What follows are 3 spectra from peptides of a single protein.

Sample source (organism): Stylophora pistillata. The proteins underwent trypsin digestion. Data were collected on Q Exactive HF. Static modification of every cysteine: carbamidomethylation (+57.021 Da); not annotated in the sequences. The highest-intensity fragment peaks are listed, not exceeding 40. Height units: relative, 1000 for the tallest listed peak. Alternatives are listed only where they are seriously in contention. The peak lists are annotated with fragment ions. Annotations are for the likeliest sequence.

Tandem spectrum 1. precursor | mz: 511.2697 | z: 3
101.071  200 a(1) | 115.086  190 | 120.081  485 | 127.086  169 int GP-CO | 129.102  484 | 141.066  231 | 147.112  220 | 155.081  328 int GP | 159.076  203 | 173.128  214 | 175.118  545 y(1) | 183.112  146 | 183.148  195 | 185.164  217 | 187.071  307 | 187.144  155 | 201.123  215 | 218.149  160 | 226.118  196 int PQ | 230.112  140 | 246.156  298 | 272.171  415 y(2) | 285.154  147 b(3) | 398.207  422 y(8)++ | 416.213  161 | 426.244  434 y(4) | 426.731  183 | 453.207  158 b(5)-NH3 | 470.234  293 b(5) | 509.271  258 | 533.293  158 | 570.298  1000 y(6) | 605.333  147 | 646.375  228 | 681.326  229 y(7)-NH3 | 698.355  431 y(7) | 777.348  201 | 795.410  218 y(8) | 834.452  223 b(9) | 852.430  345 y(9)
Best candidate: QGVQGPIGPQGSPGPR (0.99)

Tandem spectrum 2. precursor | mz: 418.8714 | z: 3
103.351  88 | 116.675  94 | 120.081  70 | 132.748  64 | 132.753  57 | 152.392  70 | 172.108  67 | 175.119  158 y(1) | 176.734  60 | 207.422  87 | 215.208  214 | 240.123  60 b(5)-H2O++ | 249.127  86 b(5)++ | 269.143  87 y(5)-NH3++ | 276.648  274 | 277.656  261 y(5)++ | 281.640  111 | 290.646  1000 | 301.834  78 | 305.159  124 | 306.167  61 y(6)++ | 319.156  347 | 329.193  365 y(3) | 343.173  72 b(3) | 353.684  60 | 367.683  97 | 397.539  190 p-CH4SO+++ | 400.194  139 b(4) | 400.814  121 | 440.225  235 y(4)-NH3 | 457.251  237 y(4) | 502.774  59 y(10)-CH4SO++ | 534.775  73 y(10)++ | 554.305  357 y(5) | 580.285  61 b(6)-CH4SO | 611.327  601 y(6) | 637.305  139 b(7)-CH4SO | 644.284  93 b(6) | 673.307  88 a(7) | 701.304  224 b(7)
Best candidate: GERGPM(+15.99)GPQGPR (0.99)

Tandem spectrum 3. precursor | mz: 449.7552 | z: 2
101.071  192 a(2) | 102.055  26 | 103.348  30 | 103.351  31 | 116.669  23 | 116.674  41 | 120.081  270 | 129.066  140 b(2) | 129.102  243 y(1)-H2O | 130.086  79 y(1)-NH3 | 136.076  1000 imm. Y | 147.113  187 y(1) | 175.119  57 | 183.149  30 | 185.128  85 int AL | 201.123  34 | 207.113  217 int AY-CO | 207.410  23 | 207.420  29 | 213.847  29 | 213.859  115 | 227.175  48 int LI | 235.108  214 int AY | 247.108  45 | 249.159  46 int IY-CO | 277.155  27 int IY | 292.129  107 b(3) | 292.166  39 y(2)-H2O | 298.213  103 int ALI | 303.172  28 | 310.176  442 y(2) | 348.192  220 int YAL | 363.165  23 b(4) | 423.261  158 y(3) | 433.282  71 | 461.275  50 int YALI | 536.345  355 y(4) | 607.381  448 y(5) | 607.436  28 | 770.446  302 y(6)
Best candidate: GAYALIYK (0.99)

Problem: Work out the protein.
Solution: Thrombospondin-type laminin G domain and EAR repeat-containing protein (TSPEAR, A0A2B4SEF1).

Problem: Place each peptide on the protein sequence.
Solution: QGVQGPIGPQGSPGPR (63-78), GERGPMGPQGPR (79-90), GAYALIYK (348-355).

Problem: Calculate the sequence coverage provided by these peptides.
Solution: 36 of 497 residues, which is 7%.